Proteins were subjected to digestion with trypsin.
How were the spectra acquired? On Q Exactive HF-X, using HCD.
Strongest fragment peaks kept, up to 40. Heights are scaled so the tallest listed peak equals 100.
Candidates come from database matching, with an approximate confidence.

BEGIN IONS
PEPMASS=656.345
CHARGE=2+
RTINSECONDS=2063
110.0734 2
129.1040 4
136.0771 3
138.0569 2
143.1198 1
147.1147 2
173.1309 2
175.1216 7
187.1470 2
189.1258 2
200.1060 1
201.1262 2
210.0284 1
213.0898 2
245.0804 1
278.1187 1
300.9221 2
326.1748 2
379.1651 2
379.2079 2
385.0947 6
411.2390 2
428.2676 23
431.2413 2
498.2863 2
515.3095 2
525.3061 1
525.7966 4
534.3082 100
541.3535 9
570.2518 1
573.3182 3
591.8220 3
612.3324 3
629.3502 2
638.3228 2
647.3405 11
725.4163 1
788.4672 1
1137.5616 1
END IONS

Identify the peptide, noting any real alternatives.
EDPDLINPSRR - 0.99

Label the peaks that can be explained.
175.12 is y1 | 213.09 is internal-DP | 245.08 is b2 | 326.17 is internal-PDL | 428.27 is y7²⁺ | 498.29 is y4-NH3 | 515.31 is y4 | 525.31 is y9-H2O²⁺ | 525.80 is y9-NH3²⁺ | 534.31 is y9²⁺ | 570.25 is b5 | 591.82 is y10²⁺ | 612.33 is y5-NH3 | 629.35 is y5 | 647.34 is precursor-H2O²⁺ | 725.42 is y6-NH3 | 1137.56 is b10